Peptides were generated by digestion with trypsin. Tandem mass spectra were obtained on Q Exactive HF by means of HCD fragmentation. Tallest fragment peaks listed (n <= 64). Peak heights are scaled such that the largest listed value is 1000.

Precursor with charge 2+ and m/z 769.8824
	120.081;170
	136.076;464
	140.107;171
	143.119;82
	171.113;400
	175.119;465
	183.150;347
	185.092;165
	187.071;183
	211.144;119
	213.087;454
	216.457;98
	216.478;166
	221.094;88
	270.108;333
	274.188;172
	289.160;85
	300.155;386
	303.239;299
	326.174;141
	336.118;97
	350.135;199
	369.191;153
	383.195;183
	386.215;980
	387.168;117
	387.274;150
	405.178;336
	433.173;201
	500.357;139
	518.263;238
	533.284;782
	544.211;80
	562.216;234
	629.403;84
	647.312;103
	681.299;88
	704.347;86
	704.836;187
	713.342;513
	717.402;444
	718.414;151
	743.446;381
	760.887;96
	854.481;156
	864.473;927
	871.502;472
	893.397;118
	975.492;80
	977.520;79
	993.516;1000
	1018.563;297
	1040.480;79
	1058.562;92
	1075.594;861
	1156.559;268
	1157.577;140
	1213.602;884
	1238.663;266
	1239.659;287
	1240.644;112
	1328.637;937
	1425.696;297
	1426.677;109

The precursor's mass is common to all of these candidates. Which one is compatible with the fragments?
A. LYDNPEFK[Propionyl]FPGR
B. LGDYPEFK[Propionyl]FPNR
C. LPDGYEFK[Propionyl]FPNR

Choose C, LPDGYEFK[Propionyl]FPNR. Ion types: b and y; matched: 3 for A, 10 for B and 15 for C.

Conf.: high, 90%
Interpreted peaks:
175.12: y1
289.16: y2
386.22: y3
533.28: y4
717.40: y5
864.47: y6
993.52: y7
1156.56: y8
1213.60: y9
1328.64: y10
1425.70: y11
713.34: y11^2
211.14: b2
326.17: b3
383.20: b4
369.19: y3-NH3
975.49: y7-H2O
704.35: y11-H2O^2
704.84: y11-NH3^2
183.15: a2
760.89: precursor-H2O^2
185.09: int PD-CO
213.09: int PD
221.09: int GY
270.11: int PDG
336.12: int DGY
350.14: int GYE
433.17: int PDGY
562.22: int PDGYE
120.08: immonium F
136.08: immonium Y